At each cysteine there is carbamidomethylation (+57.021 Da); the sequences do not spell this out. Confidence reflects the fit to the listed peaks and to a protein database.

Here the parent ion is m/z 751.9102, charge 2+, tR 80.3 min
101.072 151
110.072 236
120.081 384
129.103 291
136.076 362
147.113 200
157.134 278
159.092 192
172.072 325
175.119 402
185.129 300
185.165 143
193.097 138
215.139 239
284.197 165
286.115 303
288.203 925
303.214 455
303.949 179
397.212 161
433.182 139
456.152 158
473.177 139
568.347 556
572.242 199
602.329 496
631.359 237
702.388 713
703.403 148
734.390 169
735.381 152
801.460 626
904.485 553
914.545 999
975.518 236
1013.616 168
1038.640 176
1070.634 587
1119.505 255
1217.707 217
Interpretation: NGNFGVLVATNVAAR (0.99)
PTMs: none
Chemical formula: C65H107N21O20
Calculated mass: 1501.8001 Da
Precursor mass error: +3.8 ppm
Matched intensity: 44%
Cleavages seen: 9 of 14
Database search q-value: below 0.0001
From protein: Nucleolar RNA helicase 2 (Ddx21, Q9JIK5)
Species: Mus musculus
Residues the ladder does not order: N1-G2, T10-A14
What each peak is:
| m/z | ion |
|---|---|
| 175.12 | y1 +R |
| 631.36 | y6 |
| 702.39 | y7 +A |
| 801.46 | y8 +V |
| 914.55 | y9 +L |
| 1013.62 | y10 +V |
| 1070.63 | y11 +G |
| 1217.71 | y12 +F |
| 172.07 | b2 +NG |
| 286.12 | b3 +N |
| 433.18 | b4 +F |
| 473.18 | b5-NH3 |
| 572.24 | b6-NH3 |
| 284.20 | int(LVA) |
| 120.08 | imm(F) |

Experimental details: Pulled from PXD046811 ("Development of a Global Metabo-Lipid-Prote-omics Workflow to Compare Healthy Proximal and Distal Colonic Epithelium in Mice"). Biological source: Mus musculus. Sample details: genotype: wild type; health: healthy. Proteins were subjected to digestion with trypsin. How were the spectra acquired? On Q Exactive HF-X, using HCD.